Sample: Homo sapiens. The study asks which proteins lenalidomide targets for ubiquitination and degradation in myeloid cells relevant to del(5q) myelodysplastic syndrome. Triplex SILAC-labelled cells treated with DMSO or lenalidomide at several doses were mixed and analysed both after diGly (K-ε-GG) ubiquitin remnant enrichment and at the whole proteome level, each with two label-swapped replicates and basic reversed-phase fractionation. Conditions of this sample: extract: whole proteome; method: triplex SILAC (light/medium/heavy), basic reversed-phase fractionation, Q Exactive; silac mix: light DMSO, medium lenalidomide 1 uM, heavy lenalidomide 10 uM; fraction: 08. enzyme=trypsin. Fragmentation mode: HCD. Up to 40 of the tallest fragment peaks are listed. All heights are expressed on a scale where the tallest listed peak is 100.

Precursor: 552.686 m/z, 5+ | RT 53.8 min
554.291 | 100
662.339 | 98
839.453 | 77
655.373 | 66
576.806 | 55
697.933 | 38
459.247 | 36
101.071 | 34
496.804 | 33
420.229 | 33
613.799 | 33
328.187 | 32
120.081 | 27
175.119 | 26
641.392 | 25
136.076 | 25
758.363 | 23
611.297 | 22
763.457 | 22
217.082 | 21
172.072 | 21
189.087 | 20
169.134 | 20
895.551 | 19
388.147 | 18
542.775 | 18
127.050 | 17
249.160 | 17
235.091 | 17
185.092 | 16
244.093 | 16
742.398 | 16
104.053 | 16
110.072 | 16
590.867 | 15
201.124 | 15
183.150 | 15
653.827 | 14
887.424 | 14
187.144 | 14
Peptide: GNPDKGKPVEPFGPIGSQDPSPVFHR
Estimated confidence: 90%
Elemental formula: C124H187N35O37
Explained intensity: 50%
Bonds covered: 8 of 25
Protein: tRNA (carboxymethyluridine(34)-5-O)-methyltransferase ALKBH8 (ALKBH8, Q96BT7)
Residues: 600-625
Taxon: Homo sapiens
Interpreted peaks:
554.291 | 100 "unassigned"
662.339 | 98 "b13²⁺"
839.453 | 77 "y7"
655.373 | 66 "y5"
576.806 | 55 "unassigned"
697.933 | 38 "unassigned"
459.247 | 36 "y3"
101.071 | 34 "imm Q"
496.804 | 33 "unassigned"
420.229 | 33 "y7²⁺"
613.799 | 33 "y11²⁺"
328.187 | 32 "y5²⁺"
120.081 | 27 "imm F"
175.119 | 26 "y1"
641.392 | 25 "unassigned"
136.076 | 25 "unassigned"
758.363 | 23 "unassigned"
611.297 | 22 "unassigned"
763.457 | 22 "unassigned"
217.082 | 21 "unassigned"
172.072 | 21 "b2"
189.087 | 20 "unassigned"
169.134 | 20 "unassigned"
895.551 | 19 "unassigned"
388.147 | 18 "int GSQD"
542.775 | 18 "unassigned"
127.050 | 17 "unassigned"
249.160 | 17 "unassigned"
235.091 | 17 "unassigned"
185.092 | 16 "int PS"
244.093 | 16 "int QD"
742.398 | 16 "y6"
104.053 | 16 "unassigned"
110.072 | 16 "imm H"
590.867 | 15 "unassigned"
201.124 | 15 "unassigned"
183.150 | 15 "unassigned"
653.827 | 14 "b13-NH3²⁺"
887.424 | 14 "unassigned"
187.144 | 14 "unassigned"